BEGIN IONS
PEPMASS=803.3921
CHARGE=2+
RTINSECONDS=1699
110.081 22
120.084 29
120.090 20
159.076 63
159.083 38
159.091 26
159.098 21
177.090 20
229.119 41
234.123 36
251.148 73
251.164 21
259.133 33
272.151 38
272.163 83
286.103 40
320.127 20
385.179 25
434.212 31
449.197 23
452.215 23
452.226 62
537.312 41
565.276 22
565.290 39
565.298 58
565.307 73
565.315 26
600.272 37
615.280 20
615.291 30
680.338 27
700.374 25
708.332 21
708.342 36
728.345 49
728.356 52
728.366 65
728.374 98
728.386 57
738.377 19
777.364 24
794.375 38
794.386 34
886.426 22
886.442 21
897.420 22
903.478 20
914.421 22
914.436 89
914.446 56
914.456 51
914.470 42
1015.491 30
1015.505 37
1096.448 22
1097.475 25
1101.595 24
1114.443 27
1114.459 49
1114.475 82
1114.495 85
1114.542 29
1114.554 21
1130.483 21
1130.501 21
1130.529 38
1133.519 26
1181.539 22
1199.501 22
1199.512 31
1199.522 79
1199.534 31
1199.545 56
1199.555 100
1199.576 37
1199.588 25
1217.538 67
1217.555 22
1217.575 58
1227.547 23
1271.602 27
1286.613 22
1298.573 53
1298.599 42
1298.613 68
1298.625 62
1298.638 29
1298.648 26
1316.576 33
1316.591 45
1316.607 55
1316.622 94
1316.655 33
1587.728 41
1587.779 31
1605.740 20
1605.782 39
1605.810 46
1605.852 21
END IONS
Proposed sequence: IHSNIYWTDSVLGT (0.99)
Elemental formula: C73H108N18O23; Calculated mass: 1604.7835 Da; Matched intensity: 27%; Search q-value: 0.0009; Source protein: Low-density lipoprotein receptor (LDLR, P01130); Residues: 484-497; Observed mass: 1604.770 Da
Peak identities: 159.076 (y2-H2O), 159.091 (immonium W), 177.090 (y2), 251.148 (b2), 272.163 (y3-H2O), 434.212 (b4-H2O), 452.226 (b4), 537.312 (a5), 565.307 (b5), 600.272 (b10-H2O^2), 700.374 (a6), 728.374 (b6), 794.386 (parent-H2O^2), 897.420 (b7-NH3), 914.456 (b7), 1015.505 (b8), 1130.529 (b9), 1199.545 (b10-H2O), 1217.555 (b10), 1298.613 (b11-H2O), 1316.622 (b11)

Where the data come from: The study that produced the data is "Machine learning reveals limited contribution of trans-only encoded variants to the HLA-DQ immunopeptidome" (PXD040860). In terms of species, the sample is from Homo sapiens. Conditions of this sample: run type: fraction series; strain: IHW09084; material: HLA-homozygous B lymphoblastoid cells; medium: RPMI with 15% fetal bovine serum and sodium pyruvate; extract: HLA-DQ-bound peptides (SPVL3 antibody affinity eluate); fraction: RP-HPLC fraction 23. There was no protease digestion in this experiment. Run on TripleTOF 5600.